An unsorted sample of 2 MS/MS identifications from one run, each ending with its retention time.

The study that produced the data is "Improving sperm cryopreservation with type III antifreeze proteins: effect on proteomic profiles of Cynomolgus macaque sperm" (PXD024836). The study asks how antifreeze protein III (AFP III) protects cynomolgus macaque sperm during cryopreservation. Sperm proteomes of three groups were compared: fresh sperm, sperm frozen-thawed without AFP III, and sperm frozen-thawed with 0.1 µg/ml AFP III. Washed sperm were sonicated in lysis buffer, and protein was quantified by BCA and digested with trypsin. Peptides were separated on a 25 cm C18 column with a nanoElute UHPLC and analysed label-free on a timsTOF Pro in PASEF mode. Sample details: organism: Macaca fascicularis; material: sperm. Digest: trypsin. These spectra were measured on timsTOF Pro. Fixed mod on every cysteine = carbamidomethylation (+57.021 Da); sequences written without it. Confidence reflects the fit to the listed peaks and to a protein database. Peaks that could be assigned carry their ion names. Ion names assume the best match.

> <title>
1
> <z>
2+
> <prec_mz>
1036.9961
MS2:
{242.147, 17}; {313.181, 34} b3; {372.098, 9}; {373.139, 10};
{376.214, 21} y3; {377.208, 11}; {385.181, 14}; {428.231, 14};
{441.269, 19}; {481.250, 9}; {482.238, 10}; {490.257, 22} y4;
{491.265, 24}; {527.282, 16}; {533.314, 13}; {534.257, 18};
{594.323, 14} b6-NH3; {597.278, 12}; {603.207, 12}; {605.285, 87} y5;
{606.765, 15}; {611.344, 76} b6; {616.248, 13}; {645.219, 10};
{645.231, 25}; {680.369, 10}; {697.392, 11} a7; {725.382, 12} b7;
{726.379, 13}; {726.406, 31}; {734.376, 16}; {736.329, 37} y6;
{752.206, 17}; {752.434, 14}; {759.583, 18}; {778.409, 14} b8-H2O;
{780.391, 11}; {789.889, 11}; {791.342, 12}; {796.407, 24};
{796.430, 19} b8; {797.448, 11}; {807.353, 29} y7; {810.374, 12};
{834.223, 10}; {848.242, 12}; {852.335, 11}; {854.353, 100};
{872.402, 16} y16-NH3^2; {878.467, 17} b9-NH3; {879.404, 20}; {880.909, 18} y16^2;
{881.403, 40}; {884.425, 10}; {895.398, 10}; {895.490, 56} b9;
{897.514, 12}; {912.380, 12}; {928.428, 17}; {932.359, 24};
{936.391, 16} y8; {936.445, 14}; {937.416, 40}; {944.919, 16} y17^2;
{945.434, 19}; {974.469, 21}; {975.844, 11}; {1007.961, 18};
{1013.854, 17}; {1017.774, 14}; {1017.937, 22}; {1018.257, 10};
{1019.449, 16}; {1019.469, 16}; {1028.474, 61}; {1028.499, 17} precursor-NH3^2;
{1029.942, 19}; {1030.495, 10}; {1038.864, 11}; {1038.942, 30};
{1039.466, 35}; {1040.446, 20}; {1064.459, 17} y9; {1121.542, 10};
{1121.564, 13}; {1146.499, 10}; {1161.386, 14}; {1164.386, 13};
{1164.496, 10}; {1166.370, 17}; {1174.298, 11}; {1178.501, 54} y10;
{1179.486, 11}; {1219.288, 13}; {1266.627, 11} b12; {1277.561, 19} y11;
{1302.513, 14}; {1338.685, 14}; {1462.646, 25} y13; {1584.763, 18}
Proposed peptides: {"AIQQGINAVNQEAMN(deam)NTQK": "good, 95%", "AIQQGINAVNQEAMNN(deam)TQK": "speculative, 5%"}
Eluted at 23.6 min

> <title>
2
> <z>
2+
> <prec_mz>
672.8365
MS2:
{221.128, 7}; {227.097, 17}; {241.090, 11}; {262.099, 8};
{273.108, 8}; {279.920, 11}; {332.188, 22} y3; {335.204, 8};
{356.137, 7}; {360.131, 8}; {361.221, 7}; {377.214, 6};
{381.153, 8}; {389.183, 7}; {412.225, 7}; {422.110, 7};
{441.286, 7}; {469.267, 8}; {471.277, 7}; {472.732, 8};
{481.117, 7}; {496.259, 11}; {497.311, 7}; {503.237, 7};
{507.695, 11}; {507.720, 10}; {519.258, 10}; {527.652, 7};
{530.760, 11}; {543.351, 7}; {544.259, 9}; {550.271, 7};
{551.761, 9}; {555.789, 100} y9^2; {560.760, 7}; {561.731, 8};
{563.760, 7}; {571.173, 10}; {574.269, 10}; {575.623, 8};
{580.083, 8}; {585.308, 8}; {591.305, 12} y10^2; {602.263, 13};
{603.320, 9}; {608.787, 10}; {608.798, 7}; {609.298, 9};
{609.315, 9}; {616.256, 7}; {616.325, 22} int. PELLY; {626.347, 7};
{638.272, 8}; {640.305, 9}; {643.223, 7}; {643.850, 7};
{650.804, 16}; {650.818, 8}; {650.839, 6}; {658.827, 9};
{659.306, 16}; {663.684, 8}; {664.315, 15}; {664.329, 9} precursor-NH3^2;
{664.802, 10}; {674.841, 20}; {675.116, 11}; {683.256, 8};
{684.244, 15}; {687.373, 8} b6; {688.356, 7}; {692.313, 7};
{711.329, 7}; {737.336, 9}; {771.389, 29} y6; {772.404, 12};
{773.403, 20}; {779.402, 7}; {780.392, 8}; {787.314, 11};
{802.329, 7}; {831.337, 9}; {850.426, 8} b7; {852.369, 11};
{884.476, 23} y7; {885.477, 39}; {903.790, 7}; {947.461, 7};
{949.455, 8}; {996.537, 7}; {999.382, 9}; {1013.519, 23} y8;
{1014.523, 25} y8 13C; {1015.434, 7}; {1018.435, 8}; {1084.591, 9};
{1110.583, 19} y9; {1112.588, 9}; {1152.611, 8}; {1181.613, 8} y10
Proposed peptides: {"YAPELLYYANK": "firm, 99%"}
Eluted at 56.5 min